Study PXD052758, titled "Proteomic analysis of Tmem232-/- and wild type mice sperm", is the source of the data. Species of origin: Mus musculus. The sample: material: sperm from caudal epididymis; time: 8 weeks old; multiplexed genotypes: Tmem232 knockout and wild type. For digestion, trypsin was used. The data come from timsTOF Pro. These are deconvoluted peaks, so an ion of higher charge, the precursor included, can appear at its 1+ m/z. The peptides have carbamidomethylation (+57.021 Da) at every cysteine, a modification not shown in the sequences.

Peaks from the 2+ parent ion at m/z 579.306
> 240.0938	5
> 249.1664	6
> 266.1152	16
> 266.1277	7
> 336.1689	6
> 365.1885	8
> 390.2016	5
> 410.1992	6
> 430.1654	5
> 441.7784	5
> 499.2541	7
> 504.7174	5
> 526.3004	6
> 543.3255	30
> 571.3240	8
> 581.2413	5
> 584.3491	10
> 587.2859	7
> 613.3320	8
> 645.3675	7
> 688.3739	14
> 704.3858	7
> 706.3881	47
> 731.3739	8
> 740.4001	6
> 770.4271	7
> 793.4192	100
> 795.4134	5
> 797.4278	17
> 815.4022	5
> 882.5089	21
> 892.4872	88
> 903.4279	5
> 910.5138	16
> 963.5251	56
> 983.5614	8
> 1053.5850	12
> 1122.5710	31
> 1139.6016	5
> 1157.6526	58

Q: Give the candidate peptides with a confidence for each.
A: GHAVSYPASIR
Estimated confidence: 99%

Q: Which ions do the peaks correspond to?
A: b3 266.1277, b4 365.1885, y5-NH3 526.3004, y5 543.3255, y6-H2O 688.3739, y6 706.3881, y7 793.4192, y8 892.4872, y9 963.5251

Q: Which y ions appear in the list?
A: y5, y6, y7, y8 and y9.

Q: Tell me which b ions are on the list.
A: b3 and b4.

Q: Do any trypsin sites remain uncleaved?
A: No.